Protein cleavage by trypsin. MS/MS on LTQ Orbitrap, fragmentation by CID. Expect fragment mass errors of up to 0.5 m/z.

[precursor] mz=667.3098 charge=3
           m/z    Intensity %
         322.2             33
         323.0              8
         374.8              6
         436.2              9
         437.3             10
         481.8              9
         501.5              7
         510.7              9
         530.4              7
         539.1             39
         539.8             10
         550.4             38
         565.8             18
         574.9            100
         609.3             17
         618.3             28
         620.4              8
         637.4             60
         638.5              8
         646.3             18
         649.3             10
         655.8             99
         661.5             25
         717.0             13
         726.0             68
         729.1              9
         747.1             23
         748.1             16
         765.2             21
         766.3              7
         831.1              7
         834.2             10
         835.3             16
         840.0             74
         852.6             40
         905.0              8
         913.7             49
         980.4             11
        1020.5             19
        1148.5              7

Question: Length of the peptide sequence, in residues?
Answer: A total of 17 residues.

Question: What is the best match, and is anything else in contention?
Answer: [+229.1629]-DTEATSGEGASQSNNFR
Match confidence: very high

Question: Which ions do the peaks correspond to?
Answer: 322.2 = y2 | 436.2 = y3 | 481.8 = y9-H2O++ | 510.7 = b8++ | 530.4 = b9-H2O++ | 539.1 = b9++ | 550.4 = y4 | 565.8 = b10-H2O++ | 574.9 = b10++ | 609.3 = b11-H2O++ | 620.4 = y5-NH3 | 637.4 = y5 | 638.5 = y5 13C | 646.3 = b4 | 661.5 = prec-H2O+++ | 717.0 = b13-H2O++ | 726.0 = b13++ | 765.2 = y6 | 766.3 = y6 13C | 831.1 = b15-H2O++ | 834.2 = b6 or y7-H2O | 835.3 = y7-NH3 | 840.0 = b15++ | 852.6 = y7 | 913.7 = b16++ | 980.4 = y9 | 1020.5 = b8 | 1148.5 = b10

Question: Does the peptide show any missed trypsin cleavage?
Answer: There are none.

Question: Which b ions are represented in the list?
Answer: b4, b8, b9, b10, b13, b15 and b16.